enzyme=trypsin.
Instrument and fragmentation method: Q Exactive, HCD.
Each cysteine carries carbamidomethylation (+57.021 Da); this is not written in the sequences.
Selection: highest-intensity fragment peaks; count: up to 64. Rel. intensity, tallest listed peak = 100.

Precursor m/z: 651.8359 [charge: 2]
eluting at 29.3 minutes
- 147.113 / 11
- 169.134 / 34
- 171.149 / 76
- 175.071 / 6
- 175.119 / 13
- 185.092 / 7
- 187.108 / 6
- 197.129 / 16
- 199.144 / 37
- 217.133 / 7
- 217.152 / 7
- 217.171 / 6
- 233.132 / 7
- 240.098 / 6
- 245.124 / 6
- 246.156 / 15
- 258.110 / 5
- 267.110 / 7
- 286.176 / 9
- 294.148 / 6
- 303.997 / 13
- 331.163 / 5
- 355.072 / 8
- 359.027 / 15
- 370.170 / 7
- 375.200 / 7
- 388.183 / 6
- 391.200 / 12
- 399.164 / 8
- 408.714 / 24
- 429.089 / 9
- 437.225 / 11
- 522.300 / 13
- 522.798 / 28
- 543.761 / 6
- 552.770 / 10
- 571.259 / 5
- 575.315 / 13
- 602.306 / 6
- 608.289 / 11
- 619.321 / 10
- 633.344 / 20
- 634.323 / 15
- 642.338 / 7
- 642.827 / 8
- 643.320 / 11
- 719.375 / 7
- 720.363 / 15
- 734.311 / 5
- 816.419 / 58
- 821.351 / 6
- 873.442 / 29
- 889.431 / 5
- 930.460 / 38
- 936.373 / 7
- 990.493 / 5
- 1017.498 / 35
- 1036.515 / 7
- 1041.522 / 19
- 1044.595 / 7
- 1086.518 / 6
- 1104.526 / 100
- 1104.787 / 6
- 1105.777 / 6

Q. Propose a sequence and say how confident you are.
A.
#1 VVSSGGPGSSLEAR: 0.99

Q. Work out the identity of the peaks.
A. 171.149 = a2, 175.071 = internal-SS, 175.119 = y1, 187.108 = internal-VS, 199.144 = b2, 246.156 = y2, 286.176 = b3, 331.163 = internal-VSSG, 375.200 = y3, 408.714 = y8²⁺, 437.225 = y9²⁺, 543.761 = y12-H2O²⁺, 552.770 = y12²⁺, 575.315 = y5, 602.306 = y13²⁺, 642.827 = p-H2O²⁺, 643.320 = p-NH3²⁺, 719.375 = y7, 816.419 = y8, 873.442 = y9, 930.460 = y10, 1017.498 = y11, 1086.518 = y12-H2O, 1104.526 = y12

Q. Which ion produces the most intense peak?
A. m/z 1104.526 is assigned as y12, that is, the last 12 residues (SSGGPGSSLEAR), charge 1+.